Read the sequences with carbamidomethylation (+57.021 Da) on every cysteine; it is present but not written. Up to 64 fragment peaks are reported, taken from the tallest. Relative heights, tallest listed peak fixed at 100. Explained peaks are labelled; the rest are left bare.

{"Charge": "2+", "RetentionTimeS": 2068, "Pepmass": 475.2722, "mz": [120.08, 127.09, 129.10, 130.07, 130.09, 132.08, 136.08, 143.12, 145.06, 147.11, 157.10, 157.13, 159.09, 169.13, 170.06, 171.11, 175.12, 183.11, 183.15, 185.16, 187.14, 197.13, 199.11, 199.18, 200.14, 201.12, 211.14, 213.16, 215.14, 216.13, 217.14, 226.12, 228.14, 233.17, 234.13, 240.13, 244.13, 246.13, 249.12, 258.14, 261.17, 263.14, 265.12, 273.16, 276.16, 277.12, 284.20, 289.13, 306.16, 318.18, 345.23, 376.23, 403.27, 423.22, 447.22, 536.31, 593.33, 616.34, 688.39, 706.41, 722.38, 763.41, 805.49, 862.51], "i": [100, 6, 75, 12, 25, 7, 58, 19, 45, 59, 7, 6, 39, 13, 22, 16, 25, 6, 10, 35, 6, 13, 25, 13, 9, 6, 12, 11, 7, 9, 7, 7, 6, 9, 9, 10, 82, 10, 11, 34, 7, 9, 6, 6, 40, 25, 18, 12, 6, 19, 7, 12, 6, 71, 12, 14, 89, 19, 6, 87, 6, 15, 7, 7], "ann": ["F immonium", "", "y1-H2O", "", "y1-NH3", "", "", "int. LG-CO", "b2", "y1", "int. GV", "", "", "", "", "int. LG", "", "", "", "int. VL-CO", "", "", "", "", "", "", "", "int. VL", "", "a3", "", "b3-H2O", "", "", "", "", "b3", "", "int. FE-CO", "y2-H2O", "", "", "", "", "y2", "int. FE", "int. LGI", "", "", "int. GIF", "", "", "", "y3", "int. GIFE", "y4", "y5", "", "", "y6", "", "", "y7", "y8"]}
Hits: {"SGVLGIFEK": "almost certain, 99%"}
Mods: none
Elemental formula: C44H72N10O13
Calculated mass: 948.5280 Da
Bonds covered: 8 of 8
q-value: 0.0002
Neutral mass: 948.530 Da

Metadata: The sample was digested using trypsin. Setup: Q Exactive HF, HCD.